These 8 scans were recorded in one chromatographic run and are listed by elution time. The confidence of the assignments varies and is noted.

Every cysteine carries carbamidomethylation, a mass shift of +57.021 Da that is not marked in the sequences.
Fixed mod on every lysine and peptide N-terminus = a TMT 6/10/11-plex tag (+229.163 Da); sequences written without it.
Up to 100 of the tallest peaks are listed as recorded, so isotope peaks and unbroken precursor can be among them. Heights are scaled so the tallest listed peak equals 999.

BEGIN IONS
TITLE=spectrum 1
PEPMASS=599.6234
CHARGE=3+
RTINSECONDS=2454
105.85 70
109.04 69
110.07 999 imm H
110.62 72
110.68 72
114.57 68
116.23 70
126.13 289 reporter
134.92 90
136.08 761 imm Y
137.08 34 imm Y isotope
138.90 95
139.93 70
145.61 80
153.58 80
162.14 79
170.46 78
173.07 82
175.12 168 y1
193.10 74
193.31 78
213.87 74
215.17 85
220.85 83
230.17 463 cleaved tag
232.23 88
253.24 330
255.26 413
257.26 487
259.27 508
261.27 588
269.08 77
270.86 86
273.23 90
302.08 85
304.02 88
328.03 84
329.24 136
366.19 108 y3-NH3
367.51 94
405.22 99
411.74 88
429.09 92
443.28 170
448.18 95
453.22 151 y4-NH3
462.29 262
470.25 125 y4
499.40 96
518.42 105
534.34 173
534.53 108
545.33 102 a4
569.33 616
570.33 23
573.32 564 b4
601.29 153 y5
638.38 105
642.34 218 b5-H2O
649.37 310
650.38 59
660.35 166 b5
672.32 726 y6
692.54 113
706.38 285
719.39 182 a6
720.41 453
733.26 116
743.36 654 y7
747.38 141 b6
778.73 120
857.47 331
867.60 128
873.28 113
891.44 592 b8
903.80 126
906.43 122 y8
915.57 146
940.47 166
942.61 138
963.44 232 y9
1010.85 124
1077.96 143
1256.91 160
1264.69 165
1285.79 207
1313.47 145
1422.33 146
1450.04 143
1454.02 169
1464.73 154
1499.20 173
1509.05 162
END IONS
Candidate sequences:
- SAGQSSSGYAAMSHAR: confident, 99%
Precursor error: +0.5 ppm
Observed mass: 1795.848 Da

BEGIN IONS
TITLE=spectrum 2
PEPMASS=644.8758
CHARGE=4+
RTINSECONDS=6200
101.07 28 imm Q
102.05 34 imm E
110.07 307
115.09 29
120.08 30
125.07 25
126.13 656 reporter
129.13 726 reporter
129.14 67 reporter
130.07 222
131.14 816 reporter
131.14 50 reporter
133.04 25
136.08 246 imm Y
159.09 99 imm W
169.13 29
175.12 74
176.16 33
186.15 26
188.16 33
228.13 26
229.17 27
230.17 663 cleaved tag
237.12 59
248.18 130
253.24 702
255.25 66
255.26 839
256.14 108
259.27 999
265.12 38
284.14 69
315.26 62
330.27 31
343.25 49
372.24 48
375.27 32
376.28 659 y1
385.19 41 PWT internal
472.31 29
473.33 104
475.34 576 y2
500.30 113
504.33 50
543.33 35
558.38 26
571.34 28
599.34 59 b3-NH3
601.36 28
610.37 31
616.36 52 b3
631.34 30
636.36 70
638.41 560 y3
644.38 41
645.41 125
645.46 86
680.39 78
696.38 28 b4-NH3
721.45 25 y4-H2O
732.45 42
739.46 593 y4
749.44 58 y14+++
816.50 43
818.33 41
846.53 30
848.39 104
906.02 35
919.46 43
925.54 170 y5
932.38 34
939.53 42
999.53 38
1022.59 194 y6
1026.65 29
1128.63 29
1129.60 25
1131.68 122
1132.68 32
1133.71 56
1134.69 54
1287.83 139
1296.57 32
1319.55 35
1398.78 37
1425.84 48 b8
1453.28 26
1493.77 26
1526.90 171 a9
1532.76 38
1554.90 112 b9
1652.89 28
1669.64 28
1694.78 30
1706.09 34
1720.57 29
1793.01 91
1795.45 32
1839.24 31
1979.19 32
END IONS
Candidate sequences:
- TREPLKQNEPWTYVK: confident, 99%
Precursor error: +0.4 ppm
Observed mass: 2575.474 Da

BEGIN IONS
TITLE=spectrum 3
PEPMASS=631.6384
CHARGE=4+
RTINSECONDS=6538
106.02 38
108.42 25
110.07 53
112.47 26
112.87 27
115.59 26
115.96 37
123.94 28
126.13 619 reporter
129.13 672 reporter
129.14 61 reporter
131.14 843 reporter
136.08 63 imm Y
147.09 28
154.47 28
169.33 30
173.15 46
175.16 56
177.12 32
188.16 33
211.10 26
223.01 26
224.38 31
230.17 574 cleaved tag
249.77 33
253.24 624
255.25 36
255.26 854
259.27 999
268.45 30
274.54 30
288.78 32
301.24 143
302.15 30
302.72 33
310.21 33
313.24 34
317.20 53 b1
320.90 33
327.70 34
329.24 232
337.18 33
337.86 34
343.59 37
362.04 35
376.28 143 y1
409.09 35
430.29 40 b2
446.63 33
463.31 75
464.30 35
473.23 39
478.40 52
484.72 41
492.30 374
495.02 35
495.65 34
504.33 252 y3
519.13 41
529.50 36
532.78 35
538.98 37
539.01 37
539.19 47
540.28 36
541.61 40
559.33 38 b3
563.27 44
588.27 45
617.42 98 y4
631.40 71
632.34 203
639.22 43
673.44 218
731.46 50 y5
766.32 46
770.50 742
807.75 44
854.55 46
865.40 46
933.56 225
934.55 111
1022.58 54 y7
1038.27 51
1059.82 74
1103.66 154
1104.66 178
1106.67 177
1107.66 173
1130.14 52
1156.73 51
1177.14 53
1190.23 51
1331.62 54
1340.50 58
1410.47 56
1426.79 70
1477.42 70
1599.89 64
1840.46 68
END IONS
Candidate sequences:
- SIELKDKYQNIGAK: fairly confident, 90%
Precursor error: +0.1 ppm
Observed mass: 2522.524 Da

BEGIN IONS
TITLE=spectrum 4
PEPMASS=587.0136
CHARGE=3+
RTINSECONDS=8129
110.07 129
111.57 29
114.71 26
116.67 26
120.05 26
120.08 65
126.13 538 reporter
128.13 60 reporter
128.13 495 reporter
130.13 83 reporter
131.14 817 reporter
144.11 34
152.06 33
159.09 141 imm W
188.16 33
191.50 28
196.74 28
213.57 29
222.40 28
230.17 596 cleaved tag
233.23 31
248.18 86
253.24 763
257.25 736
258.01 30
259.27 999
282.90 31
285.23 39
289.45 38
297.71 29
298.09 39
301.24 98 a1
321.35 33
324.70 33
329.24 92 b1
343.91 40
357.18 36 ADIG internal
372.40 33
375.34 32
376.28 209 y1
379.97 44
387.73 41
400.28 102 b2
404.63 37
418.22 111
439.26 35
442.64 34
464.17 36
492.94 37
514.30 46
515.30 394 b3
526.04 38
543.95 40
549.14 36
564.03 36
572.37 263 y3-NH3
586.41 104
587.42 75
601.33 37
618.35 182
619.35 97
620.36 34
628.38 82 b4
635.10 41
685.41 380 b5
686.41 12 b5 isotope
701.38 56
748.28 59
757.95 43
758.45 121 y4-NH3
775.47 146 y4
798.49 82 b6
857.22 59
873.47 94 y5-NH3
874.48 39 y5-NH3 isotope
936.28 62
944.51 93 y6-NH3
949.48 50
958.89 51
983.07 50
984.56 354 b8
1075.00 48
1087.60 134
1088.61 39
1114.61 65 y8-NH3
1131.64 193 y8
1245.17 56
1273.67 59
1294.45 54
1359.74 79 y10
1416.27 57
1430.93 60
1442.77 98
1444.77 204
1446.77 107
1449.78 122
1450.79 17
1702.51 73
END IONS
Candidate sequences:
- VADIGLADWGRK: confident, 99%
Precursor error: -0.2 ppm
Observed mass: 1758.019 Da

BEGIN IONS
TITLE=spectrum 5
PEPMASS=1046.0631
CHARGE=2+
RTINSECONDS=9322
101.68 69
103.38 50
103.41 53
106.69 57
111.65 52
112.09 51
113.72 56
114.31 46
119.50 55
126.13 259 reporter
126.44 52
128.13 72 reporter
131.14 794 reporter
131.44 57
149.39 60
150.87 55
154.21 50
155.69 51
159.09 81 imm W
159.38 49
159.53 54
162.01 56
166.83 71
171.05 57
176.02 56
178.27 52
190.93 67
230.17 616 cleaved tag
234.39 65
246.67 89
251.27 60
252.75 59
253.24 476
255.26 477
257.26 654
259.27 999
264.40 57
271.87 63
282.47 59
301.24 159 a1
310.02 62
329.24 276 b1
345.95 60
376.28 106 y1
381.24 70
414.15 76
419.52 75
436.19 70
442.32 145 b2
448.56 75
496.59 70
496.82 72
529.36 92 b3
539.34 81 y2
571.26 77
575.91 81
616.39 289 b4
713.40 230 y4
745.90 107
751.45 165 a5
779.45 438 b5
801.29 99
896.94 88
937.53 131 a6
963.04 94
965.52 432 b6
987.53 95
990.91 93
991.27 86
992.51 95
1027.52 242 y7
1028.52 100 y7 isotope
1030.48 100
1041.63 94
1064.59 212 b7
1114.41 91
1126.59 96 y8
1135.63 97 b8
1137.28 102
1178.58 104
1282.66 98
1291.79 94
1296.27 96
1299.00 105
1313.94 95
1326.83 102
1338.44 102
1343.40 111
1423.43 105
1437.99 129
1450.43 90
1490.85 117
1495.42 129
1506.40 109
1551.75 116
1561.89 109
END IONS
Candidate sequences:
- VLSSYWVAQDSSYK: confident, 99%
Precursor error: +1.3 ppm
Observed mass: 2090.112 Da

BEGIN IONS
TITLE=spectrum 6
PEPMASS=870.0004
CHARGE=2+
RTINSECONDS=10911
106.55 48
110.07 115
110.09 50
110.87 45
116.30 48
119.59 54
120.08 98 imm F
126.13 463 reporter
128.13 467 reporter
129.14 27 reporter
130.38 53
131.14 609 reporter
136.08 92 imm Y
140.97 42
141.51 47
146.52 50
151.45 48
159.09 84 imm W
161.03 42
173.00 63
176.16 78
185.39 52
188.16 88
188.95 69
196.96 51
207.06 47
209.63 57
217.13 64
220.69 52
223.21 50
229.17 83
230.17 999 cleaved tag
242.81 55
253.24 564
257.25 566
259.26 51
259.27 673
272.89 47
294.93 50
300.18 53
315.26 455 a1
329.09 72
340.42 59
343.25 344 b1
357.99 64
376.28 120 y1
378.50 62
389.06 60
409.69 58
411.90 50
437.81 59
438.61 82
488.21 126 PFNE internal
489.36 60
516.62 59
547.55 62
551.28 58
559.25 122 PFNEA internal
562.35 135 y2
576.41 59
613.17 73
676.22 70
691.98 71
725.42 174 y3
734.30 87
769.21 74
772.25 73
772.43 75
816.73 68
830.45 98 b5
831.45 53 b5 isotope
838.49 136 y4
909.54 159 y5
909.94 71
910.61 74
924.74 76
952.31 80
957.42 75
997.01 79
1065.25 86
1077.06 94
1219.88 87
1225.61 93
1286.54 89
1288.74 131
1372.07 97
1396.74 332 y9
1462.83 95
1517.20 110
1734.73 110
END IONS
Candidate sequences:
- IPFNEALYWK: confident, 99%
Precursor error: +0.2 ppm
Observed mass: 1737.986 Da

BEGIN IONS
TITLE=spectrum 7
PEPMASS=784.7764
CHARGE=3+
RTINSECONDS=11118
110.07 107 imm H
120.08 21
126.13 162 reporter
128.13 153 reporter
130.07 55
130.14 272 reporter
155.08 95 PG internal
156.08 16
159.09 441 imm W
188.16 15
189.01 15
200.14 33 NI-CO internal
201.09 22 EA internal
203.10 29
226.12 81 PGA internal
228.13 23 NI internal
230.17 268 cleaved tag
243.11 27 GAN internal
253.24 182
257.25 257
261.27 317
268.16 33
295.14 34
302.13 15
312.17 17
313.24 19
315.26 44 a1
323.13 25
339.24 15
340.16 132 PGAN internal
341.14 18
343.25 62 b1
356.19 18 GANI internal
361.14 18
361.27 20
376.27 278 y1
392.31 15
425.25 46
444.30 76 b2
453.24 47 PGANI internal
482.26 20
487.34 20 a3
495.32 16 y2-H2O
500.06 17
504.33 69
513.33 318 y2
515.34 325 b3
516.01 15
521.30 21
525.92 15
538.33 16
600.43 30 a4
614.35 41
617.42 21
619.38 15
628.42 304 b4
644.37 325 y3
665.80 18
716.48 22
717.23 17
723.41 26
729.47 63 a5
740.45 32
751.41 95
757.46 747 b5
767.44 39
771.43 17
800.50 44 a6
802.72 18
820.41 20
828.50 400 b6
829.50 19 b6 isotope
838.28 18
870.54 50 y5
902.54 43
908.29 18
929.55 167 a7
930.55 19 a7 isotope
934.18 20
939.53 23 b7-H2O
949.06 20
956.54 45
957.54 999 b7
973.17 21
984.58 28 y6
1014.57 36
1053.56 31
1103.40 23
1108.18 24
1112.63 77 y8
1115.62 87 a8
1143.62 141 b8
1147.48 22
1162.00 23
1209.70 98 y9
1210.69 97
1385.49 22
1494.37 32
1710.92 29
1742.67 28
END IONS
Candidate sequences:
- LTAIEAEWPGANILMHK: confident, 99%
Precursor error: -0.1 ppm
Observed mass: 2351.307 Da

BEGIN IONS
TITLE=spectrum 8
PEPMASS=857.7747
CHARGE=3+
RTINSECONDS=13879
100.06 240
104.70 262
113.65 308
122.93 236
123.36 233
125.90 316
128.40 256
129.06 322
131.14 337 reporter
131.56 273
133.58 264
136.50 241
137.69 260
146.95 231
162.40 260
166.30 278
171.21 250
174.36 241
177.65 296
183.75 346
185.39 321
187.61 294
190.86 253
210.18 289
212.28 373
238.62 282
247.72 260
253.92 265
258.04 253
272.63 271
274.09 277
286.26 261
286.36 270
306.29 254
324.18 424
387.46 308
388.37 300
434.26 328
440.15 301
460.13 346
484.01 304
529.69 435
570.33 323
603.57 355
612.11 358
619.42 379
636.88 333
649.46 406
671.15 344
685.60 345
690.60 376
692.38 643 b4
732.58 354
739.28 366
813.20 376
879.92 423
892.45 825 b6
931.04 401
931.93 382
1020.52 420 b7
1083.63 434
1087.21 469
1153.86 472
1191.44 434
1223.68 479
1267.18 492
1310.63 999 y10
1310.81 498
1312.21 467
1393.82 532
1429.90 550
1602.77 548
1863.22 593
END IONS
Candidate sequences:
- IYGEAEQIQPTQLFESWFR: tentative, 60%
- another sequence or form: tentative, 40%
Observed mass: 2570.302 Da

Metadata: This one is from Mytilus galloprovincialis. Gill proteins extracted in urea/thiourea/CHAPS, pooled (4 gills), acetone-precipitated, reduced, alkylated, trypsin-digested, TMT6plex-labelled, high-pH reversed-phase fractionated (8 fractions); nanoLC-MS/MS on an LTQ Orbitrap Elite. Sample details: run type: fraction series; material: gills; mixed conditions: control, solvent control (acetone) and TDCPP 10 µg/L at 7 and 28 days; extract: high pH reversed-phase peptide fraction; fraction: fraction 7. The peptides come from proteins digested with trypsin. Data acquired on LTQ Orbitrap Elite.